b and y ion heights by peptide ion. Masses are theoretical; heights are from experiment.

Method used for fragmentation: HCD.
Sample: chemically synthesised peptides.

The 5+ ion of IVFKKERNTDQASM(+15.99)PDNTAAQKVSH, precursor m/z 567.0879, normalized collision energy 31
• 1070.5225, 2 "y10"
• 955.4955, 4 "y9"
• 841.4526, 5 "y8"
• 832.9249, 7 "b14++"
• 759.4072, 18 "b13++"
• 740.4050, 9 "y7"
• 715.8912, 24 "b12++"
• 701.3250, 3 "y13++"
• 680.3726, 24 "b11++"
• 669.3679, 15 "y6"
• 664.3265, 3 "b17+++"
• 657.8090, 5 "y12++"
• 626.3123, 2 "b16+++"
• 616.3433, 12 "b10++"
• 598.3307, 5 "y5"
• 584.2913, 100 "y11++"
• 535.7649, 10 "y10++"
• 506.6072, 3 "b13+++"
• 478.2514, 12 "y9++"
• 477.5965, 3 "b12+++"
• 470.2722, 8 "y4"
• 453.9175, 4 "b11+++"
• 438.8751, 3 "y12+++"
• 421.2299, 3 "y8++"
• 411.2313, 1 "b10+++"
• 389.8633, 21 "y11+++"
• 370.7061, 2 "y7++"
• 360.2282, 2 "b3"
• 342.1772, 6 "y3"
• 335.1876, 2 "y6++"
• 299.6690, 1 "y5++"
• 243.1088, 15 "y2"
• 213.1598, 15 "b2"
• 156.0768, 35 "y1"

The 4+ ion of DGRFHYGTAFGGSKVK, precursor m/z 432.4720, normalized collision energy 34
• 1005.4537, 3 "b9"
• 951.5258, 1 "y10"
• 934.4166, 2 "b8"
• 833.3689, 2 "b7"
• 793.4567, 6 "y8"
• 776.3475, 4 "b6"
• 722.4196, 12 "y7"
• 633.7861, 3 "b12++"
• 613.2841, 52 "b5"
• 605.2755, 4 "b11++"
• 576.7647, 4 "b10++"
• 575.3511, 81 "y6"
• 557.7982, 1 "y11++"
• 527.5917, 1 "b15+++"
• 518.3297, 29 "y5"
• 503.2305, 81 "b9++"
• 476.2252, 4 "b4"
• 467.7119, 100 "b8++"
• 461.3082, 19 "y4"
• 447.7558, 2 "y9++"
• 417.1881, 74 "b7++"
• 397.2320, 5 "y8++"
• 388.6774, 32 "b6++"
• 374.2762, 12 "y3"
• 361.7134, 15 "y7++"
• 329.1568, 9 "b3"
• 307.1457, 37 "b5++"
• 288.1792, 29 "y6++"
• 259.6685, 29 "y5++"
• 246.1812, 24 "y2"
• 231.1577, 13 "y4++"
• 205.0996, 4 "b5+++"
• 187.6417, 1 "y3++"
• 173.0557, 1 "b2"
• 147.1128, 36 "y1"

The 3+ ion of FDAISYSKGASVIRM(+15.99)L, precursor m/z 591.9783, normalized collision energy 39
• 1327.7039, 1 "y12"
• 1240.6719, 1 "y11"
• 1077.6085, 5 "y10"
• 990.5765, 4 "y9"
• 862.4815, 19 "y8"
• 813.9296, 1 "y15++"
• 805.4600, 5 "y7"
• 756.4161, 2 "y14++"
• 734.4229, 7 "y6"
• 720.8976, 1 "y13++"
• 664.3556, 4 "y12++"
• 647.3909, 3 "y5"
• 620.8395, 2 "y11++"
• 548.3225, 6 "y4"
• 539.3079, 4 "y10++"
• 495.7919, 6 "y9++"
• 435.2384, 5 "y3"
• 334.1397, 30 "b3"
• 279.1373, 2 "y2"
• 263.1026, 100 "b2"
• 132.1019, 3 "y1"

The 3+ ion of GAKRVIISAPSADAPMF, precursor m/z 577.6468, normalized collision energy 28
• 896.5676, 14 "b9"
• 783.4271, 19 "b16++"
• 738.4985, 5 "b7"
• 717.9068, 14 "b15++"
• 669.3804, 100 "b14++"
• 633.8619, 65 "b13++"
• 576.3484, 6 "b12++"
• 540.8298, 6 "b11++"
• 448.7874, 5 "b9++"
• 394.1795, 35 "y3"
• 297.1267, 12 "y2"
• 166.0863, 86 "y1"
• 129.0659, 2 "b2"

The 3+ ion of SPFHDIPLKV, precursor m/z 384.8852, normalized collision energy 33
• 968.5564, 1 "y8"
• 794.3832, 1 "b7"
• 697.3304, 12 "b6"
• 684.4291, 4 "y6"
• 584.2463, 47 "b5"
• 569.4021, 6 "y5"
• 484.7818, 3 "y8++"
• 469.2194, 12 "b4"
• 456.3181, 64 "y4"
• 411.2476, 6 "y7++"
• 359.2653, 20 "y3"
• 349.1689, 1 "b6++"
• 332.1605, 4 "b3"
• 292.6268, 17 "b5++"
• 246.1812, 100 "y2"
• 235.1133, 9 "b4++"
• 228.6627, 26 "y4++"
• 185.0921, 14 "b2"
• 118.0863, 11 "y1"